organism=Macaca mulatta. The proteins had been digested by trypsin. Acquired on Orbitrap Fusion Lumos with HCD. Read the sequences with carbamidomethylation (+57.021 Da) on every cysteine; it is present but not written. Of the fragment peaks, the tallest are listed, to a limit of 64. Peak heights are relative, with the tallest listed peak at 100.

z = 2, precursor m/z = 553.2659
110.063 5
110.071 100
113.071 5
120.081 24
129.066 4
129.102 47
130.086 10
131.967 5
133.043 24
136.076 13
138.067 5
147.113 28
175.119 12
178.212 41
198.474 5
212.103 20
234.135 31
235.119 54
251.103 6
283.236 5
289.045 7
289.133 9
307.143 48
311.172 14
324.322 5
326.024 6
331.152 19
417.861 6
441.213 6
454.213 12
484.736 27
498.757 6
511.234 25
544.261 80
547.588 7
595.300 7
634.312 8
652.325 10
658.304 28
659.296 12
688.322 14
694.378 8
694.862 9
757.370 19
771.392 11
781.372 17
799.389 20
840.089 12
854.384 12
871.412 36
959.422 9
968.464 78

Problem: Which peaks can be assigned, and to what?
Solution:
y1 +K	147.113
y2 +C	307.143
y3 +F	454.213
y4 +G	511.234
y5 +F	658.304
y6 +V	757.370
y7 +N	871.412
y8 +P	968.464
y8^2	484.736
b2 +HP	235.119
b5 +NVF	595.300
b6 +G	652.325
b7 +F	799.389
b8 +C	959.422
y1-H2O	129.102
y1-NH3	130.086
y2-H2O	289.133
y7-NH3	854.384
b3-H2O	331.152
b6-H2O	634.312
b7-H2O	781.372
a7	771.392
p-H2O^2	544.261
int(PN)	212.103
int(PNV)	311.172
imm H	110.071
imm F	120.081
imm C(cam)	133.043

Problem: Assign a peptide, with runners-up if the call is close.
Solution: {"HPNVFGFCK": "firm, 99%"}

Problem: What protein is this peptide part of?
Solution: Histidine-rich glycoprotein (HRG, F6ZZL9), residues 211 to 219 (other genes whose proteins hold it: 1).

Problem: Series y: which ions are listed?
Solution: y1, y2, y3, y4, y5, y6, y7 and y8.

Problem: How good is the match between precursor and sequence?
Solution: Theoretical m/z = 553.2660, thus error = -0.2 ppm.

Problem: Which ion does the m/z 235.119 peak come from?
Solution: Ion: b2. m/z: 235.119. Corresponds to the first 2 residues (HP), charge 1+.